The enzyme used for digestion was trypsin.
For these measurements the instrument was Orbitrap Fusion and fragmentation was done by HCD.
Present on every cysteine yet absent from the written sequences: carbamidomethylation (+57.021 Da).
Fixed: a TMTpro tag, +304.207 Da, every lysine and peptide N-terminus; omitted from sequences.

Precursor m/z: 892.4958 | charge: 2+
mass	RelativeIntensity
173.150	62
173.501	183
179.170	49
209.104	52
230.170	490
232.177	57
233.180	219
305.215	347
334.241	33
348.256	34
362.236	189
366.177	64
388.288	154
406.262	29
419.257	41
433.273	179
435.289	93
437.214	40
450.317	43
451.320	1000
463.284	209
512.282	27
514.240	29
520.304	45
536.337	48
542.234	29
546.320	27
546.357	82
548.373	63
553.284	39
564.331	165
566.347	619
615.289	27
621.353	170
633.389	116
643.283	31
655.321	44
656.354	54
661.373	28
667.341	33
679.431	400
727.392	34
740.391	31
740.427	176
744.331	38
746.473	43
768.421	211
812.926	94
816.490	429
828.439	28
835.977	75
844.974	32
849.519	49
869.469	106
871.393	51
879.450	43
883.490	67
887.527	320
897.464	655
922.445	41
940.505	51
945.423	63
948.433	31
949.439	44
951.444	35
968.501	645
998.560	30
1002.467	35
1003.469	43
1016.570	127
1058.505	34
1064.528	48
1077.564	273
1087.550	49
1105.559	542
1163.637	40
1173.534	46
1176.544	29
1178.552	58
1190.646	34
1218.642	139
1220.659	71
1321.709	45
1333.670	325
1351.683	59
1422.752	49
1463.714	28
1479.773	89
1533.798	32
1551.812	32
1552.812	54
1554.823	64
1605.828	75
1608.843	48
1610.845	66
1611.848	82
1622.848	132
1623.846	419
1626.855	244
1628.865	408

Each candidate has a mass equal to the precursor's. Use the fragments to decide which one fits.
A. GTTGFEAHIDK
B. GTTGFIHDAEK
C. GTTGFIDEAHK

Answer: A, GTTGFEAHIDK. b and y ion matches: 22 for A, 13 for B and 13 for C.

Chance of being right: 99%
Matched peaks: 209.104 (AH internal); 305.215 (whole tag); 334.241 (a1+); 362.236 (b1+); 366.177 (HID internal); 435.289 (a2+); 437.214 (AHID internal); 451.320 (y1+); 463.284 (b2+); 536.337 (a3+); 546.320 (b3-H2O+); 553.284 (b8++); 564.331 (b3+); 566.347 (y2+); 621.353 (b4+); 667.341 (b10++); 679.431 (y3+); 740.427 (a5+); 768.421 (b5+); 816.490 (y4+); 869.469 (a6+); 879.450 (b6-H2O+); 883.490 (p-H2O++); 887.527 (y5+); 897.464 (b6+); 940.505 (a7+); 968.501 (b7+); 998.560 (y6-H2O+); 1016.570 (y6+); 1077.564 (a8+); 1087.550 (b8-H2O+); 1105.559 (b8+); 1163.637 (y7+); 1190.646 (a9+); 1218.642 (b9+); 1220.659 (y8+); 1321.709 (y9+); 1333.670 (b10+); 1422.752 (y10+)